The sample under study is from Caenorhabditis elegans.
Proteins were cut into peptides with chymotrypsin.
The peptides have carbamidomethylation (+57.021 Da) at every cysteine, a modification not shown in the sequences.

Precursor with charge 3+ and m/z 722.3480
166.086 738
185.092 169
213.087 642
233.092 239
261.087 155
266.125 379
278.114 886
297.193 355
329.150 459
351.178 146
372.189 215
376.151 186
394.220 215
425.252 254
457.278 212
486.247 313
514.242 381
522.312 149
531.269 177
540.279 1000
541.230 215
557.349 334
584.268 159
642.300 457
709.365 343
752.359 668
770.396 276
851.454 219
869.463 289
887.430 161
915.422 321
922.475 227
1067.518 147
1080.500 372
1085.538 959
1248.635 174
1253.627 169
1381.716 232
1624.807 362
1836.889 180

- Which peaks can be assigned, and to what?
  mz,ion
166.086,y1 +F
329.150,y2 +Y
541.230,y4 +PD
1080.500,y9
278.114,b2 +YN
514.242,b4 +VH
642.300,b5 +Q
770.396,b6 +K
869.463,b7 +V
1085.538,b9 +TD
1253.627,b11 +PA
1381.716,b12 +K
1624.807,b14 +QD
1836.889,b16 +PD
261.087,b2-NH3
851.454,b7-H2O
1067.518,b9-H2O
486.247,a4
185.092,internal DP-CO
213.087,internal DP
266.125,internal HQ
297.193,internal PAK
351.178,internal NVH
372.189,internal KQD
376.151,internal PDY
394.220,internal HQK
425.252,internal PAKQ
457.278,internal QKVT
540.279,internal PAKQD

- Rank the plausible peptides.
  1. YNVHQKVTDPAKQDPDYF, probability 99%

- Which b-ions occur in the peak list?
  b2, b4, b5, b6, b7, b9, b11, b12, b14 and b16.

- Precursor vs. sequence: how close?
  The m/z calculates to 722.3481, so the error is -0.2 ppm.

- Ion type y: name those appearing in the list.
  y1, y2, y4 and y9.

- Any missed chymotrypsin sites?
  Total missed: 2 (after Y1 and Y17).